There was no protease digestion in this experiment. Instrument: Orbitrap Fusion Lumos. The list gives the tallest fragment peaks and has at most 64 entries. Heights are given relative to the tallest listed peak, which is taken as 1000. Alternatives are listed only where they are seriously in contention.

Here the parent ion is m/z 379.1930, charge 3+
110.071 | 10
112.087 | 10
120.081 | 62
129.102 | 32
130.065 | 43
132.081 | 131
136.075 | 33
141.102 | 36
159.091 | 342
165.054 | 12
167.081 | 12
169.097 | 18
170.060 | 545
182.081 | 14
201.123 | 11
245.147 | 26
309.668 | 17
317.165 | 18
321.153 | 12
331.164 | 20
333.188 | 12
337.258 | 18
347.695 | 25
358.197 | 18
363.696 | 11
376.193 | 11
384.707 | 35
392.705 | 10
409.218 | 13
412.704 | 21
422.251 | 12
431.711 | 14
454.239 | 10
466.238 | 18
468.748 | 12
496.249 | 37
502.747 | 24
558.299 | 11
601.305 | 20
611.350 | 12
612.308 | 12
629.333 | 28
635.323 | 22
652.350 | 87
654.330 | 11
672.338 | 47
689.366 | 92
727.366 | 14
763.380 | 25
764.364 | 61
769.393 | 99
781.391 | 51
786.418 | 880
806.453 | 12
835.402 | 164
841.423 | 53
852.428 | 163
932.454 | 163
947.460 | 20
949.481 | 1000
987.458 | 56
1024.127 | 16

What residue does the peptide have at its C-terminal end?
Tyrosine, i.e. Y.

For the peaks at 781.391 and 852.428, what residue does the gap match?
The match is alanine (A): gap 71.037, residue mass 71.037.

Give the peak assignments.
182.081: y1 +Y
409.218: y3 +AR
496.249: y4 +S
652.350: y5 +R
781.391: y6 +E
852.428: y7 +A
949.481: y8 +P
317.165: y8(3+)
321.153: y2-NH3
635.323: y5-NH3
763.380: y6-H2O
764.364: y6-NH3
835.402: y7-NH3
932.454: y8-NH3
466.238: y8-H2O(2+)
141.102: int(PA-CO)
169.097: int(PA)
454.239: int(PAER)
612.308: int(PAERSA)
112.087: Imm-R-NH3
136.075: Imm-Y
159.091: Imm-W

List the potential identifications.
WPAERSARY, 99%